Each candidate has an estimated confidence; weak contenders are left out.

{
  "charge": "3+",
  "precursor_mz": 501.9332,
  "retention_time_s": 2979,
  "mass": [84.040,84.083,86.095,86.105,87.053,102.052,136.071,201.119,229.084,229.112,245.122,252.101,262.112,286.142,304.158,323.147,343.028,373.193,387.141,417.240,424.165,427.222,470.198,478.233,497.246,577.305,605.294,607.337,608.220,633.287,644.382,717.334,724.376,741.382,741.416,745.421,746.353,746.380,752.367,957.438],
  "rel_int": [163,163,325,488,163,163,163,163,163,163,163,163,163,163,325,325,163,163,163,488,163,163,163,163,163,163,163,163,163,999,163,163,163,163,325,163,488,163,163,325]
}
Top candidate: NHAFYLNNLIER 0.95
Calculated monoisotopic mass: 1502.7630 Da
Mass error: +9.8 ppm
From protein: M3 family oligoendopeptidase (F7218_01730, A0A7K1NZH6)
Residues: 121-132
Residues the ladder does not order: N1-A3, F4-Y5, N8-L9, E11-R12
Identified fragments:
86.095: immonium L/I
304.158: y2
323.147: b3
417.240: y3
633.287: b5
644.382: y5
741.382: y6-NH3
746.353: b6
957.438: b8-NH3

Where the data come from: Recorded for this sample: organism: Helicobacter pylori. Digestion enzyme: trypsin.